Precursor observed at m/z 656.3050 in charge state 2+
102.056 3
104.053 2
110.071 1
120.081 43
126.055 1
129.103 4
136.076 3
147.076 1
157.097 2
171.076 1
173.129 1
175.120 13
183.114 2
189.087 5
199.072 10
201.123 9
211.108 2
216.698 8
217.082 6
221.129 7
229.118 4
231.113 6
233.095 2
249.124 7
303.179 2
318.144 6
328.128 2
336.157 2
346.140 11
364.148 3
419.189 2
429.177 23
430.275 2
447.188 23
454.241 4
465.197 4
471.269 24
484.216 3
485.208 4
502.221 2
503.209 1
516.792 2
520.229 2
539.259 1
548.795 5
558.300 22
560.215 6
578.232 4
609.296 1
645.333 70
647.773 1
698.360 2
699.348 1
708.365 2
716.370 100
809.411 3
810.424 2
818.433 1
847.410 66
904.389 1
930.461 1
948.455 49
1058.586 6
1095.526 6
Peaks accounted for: 175.120 y1, 303.179 y2, 471.269 y4, 558.300 y5, 645.333 y6, 716.370 y7, 847.410 y8, 948.455 y9, 1095.526 y10, 217.082 b2, 364.148 b3, 465.197 b4, 454.241 y4-NH3, 698.360 y7-H2O, 699.348 y7-NH3, 539.259 y10-H2O 2+, 199.072 b2-H2O, 346.140 b3-H2O, 447.188 b4-H2O, 578.232 b5-H2O, 102.056 a1, 189.087 a2, 336.157 a3, 221.129 int FT-CO, 231.113 int FT-H2O, 233.095 int TM, 249.124 int FT, 104.053 immonium M, 120.081 immonium F
Putative peptide: ESFTMASSPAQR
Match confidence: very high
Precursor error: +2.2 ppm; Bonds covered: 9 of 11; Protein: DNA replication licensing factor MCM2 (MCM2, P49736); Protein's organism: Homo sapiens; Order taken from the database: E1-S2, P9-A10

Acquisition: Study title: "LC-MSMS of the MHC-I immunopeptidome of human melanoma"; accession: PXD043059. Species of origin: Homo sapiens. Conditions of this sample: extract: MHC class I immunoprecipitated peptides. Digestion protocol: none (no protease). Mass spectrometer: orbitrap.